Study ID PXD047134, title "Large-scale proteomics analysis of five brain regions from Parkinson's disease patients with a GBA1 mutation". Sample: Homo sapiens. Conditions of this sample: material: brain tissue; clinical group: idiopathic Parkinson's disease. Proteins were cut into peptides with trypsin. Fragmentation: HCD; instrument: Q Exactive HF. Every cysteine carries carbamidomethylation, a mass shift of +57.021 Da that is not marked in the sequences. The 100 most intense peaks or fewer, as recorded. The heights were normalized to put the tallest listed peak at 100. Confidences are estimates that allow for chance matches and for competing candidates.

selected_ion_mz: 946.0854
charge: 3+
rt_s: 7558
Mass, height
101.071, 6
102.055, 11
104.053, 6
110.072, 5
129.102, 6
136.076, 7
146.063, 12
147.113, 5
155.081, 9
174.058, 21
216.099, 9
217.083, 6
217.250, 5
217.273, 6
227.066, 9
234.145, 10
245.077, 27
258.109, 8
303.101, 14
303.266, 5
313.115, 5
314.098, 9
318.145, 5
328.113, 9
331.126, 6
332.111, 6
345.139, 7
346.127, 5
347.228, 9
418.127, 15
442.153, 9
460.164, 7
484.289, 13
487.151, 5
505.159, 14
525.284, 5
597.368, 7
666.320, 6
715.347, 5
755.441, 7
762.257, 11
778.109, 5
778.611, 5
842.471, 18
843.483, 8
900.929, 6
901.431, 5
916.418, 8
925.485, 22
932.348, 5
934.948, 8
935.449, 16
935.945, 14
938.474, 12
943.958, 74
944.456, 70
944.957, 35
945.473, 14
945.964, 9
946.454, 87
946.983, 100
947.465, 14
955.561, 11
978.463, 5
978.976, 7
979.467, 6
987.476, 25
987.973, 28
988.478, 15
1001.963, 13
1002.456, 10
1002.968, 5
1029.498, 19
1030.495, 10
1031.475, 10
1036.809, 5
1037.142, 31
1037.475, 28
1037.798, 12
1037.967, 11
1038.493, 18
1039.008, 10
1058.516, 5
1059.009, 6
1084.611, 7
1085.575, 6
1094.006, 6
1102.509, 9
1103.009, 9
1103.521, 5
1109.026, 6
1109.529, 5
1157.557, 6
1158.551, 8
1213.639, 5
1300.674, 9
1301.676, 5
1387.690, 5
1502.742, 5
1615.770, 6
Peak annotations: 147.113 is y1 +K, 234.145 is y2 +S, 347.228 is y3 +L, 484.289 is y4 +H, 597.368 is y5 +L, 755.441 is y7 +SA, 842.471 is y8 +S, 955.561 is y9 +L, 1084.611 is y10 +E, 1213.639 is y11 +E, 1300.674 is y12 +S, 1387.690 is y13 +S, 1615.770 is y15 +NN, 943.958 is y18^2 +PSS, 987.476 is y19^2 +S, 1102.509 is y21^2 +ET, 174.058 is b1 +[Acetyl]-M, 303.101 is b2 +E, 418.127 is b3 +D, 505.159 is b4 +S, 762.257 is b6 +QE, 129.102 is y1-H2O, 934.948 is y18-H2O^2, 935.449 is y18-NH3^2, 978.463 is y19-H2O^2, 1029.498 is y20-NH3^2, 1094.006 is y21-NH3^2, 1157.557 is y22-H2O^2, 487.151 is b4-H2O, 146.063 is a1, 216.099 is SQ internal, 217.083 is SE internal, 227.066 is ED-H2O internal, 245.077 is ED internal, 258.109 is QE internal, 313.115 is DSQ-H2O internal, 314.098 is EDS-H2O internal, 328.113 is SEE-H2O internal, 331.126 is DSQ internal, 332.111 is EDS internal, 345.139 is SQE internal, 346.127 is SEE internal, 460.164 is EDSQ internal, 101.071 is Q immonium, 102.055 is E immonium, 104.053 is M immonium, 110.072 is H immonium, 935.945 is y18-NH3^2+i, 944.456 is y18^2+i, 944.957 is y18^2+2i, 987.973 is y19^2+i, 988.478 is y19^2+2i, 1103.009 is y21^2+i, 1103.521 is y21^2+2i, 1301.676 is y12+i
Likeliest peptide: [Acetyl]-MEDSQETSPSSNNSSEELSSALHLSK
Confidence: 99%
Chemical formula: C113H182N32O51S; Monoisotopic mass: 2835.2352 Da; Matched intensity: 55%; Source protein: N-terminal EF-hand calcium-binding protein 1 (NECAB1, Q8N987); Residues: 1-26; Protein's organism: Homo sapiens; Observed mass: 2835.234 Da; Order taken from the database: P9-S11, S20-A21